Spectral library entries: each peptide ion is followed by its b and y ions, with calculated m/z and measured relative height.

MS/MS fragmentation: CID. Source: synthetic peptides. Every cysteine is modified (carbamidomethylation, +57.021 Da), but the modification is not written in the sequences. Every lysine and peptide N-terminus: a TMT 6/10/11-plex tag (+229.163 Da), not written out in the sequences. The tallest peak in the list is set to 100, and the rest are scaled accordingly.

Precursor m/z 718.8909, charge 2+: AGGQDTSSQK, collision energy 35
- 376.276=25 "y1"
- 543.309=12 "b4"
- 591.366=12 "y3"
- 658.336=100 "b5"
- 678.398=25 "y4"
- 779.446=87 "y5"
- 894.473=12 "y6"
- 1061.506=12 "b9"
- 1079.553=12 "y8"
- 1136.574=25 "y9"

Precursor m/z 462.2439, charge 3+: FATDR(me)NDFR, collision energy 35
- 175.119=1 "y1"
- 322.187=51 "y2"
- 361.191=4 "y5 2+"
- 448.276=3 "b2"
- 504.746=1 "y8 2+"
- 532.272=100 "b7 2+"
- 551.257=1 "y4"
- 605.806=2 "b8 2+"
- 664.350=4 "b4"

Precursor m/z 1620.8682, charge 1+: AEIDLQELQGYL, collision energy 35
- 543.334=7 "b3"
- 658.361=65 "b4"
- 771.445=25 "b5"
- 899.504=45 "b6"
- 1028.546=84 "b7"
- 1141.630=76 "b8"
- 1269.689=99 "b9"
- 1326.710=54 "b10"
- 1489.774=100 "b11"

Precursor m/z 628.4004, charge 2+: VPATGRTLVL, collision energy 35
- 231.170=3 "y2"
- 301.205=32 "y5 2+"
- 329.239=59 "b1"
- 406.253=6 "b6 2+"
- 415.758=3 "y8 2+"
- 426.291=2 "b2"
- 456.777=4 "b7 2+"
- 464.285=1 "y9 2+"
- 497.328=3 "b3"
- 513.319=10 "b8 2+"
- 562.853=15 "b9 2+"
- 598.376=2 "b4"
- 655.398=2 "b5"
- 658.425=2 "y6"
- 759.472=2 "y7"
- 830.509=2 "y8"
- 927.562=100 "y9"

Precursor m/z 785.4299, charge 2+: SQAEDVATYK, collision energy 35
- 317.202=6 "b1"
- 376.276=20 "y1"
- 445.261=14 "b2"
- 516.298=9 "b3"
- 539.339=21 "y2"
- 640.387=26 "y3"
- 645.341=23 "b4"
- 711.424=37 "y4"
- 760.367=100 "b5"
- 810.492=73 "y5"
- 859.436=31 "b6"
- 925.519=23 "y6"
- 930.473=24 "b7"
- 1031.521=14 "b8"
- 1054.562=16 "y7"
- 1125.599=16 "y8"
- 1194.584=7 "b9"
- 1253.657=7 "y9"

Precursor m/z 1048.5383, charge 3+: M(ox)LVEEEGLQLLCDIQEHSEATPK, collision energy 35
- 376.276=13 "y1"
- 377.206=7 "b1"
- 473.328=100 "y2"
- 490.290=7 "b2"
- 499.777=20 "y7 2+"
- 574.376=33 "y3"
- 589.358=13 "b3"
- 645.413=33 "y4"
- 684.870=33 "y10 2+"
- 718.401=7 "b4"
- 774.456=27 "y5"
- 822.398=13 "y12 2+"
- 847.443=7 "b5"
- 861.488=53 "y6"
- 878.940=13 "y13 2+"
- 935.483=13 "y14 2+"
- 976.486=20 "b6"
- 998.547=40 "y7"
- 999.512=20 "y15 2+"
- 1033.507=13 "b7"
- 1084.565=13 "y17 2+"
- 1127.589=20 "y8"
- 1142.064=20 "b17 2+"
- 1146.591=13 "b8"
- 1149.086=7 "y18 2+"
- 1185.580=20 "b18 2+"
- 1213.607=7 "y19 2+"
- 1250.101=33 "b19 2+"
- 1255.648=13 "y9"
- 1274.650=20 "b9"
- 1278.128=13 "y20 2+"
- 1285.619=33 "b20 2+"
- 1327.663=40 "y21 2+"
- 1336.143=27 "b21 2+"
- 1384.205=13 "y22 2+"
- 1387.734=13 "b10"
- 1483.759=7 "y11"
- 1500.818=20 "b11"
- 1643.790=13 "y12"
- 1775.876=13 "b13"

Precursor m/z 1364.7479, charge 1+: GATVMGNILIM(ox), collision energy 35
- 459.276=3 "b3"
- 558.345=8 "b4"
- 689.385=9 "b5"
- 746.407=4 "b6"
- 860.450=25 "b7"
- 973.534=46 "b8"
- 1086.618=68 "b9"
- 1199.702=100 "b10"

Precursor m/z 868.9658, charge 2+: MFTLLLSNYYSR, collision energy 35
- 262.151=2 "y2"
- 361.211=34 "b1"
- 425.214=4 "y3"
- 508.279=32 "b2"
- 588.278=8 "y4"
- 609.327=48 "b3"
- 702.321=46 "y5"
- 722.411=78 "b4"
- 789.353=65 "y6"
- 835.495=100 "b5"
- 902.437=67 "y7"
- 948.579=53 "b6"
- 1015.521=69 "y8"
- 1035.611=19 "b7"
- 1128.605=44 "y9"
- 1149.654=13 "b8"
- 1229.652=62 "y10"
- 1312.717=14 "b9"
- 1376.721=72 "y11"
- 1475.781=7 "b10"
- 1562.813=8 "b11"

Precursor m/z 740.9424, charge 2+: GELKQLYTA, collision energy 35
- 287.192=1 "b1"
- 416.234=7 "b2"
- 443.792=7 "b4 2+"
- 507.821=35 "b5 2+"
- 529.318=3 "b3"
- 564.363=67 "b6 2+"
- 645.895=100 "b7 2+"
- 696.419=44 "b8 2+"
- 886.576=4 "b4"
- 952.567=6 "y6"
- 1014.635=4 "b5"
- 1065.651=8 "y7"
- 1127.719=3 "b6"
- 1194.693=2 "y8"

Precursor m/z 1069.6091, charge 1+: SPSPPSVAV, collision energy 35
- 317.202=4 "b1"
- 472.277=3 "y5"
- 501.287=24 "b3"
- 569.329=100 "y6"
- 598.340=1 "b4"
- 656.361=2 "y7"
- 753.414=43 "y8"
- 782.425=26 "b6"
- 881.493=82 "b7"
- 952.530=66 "b8"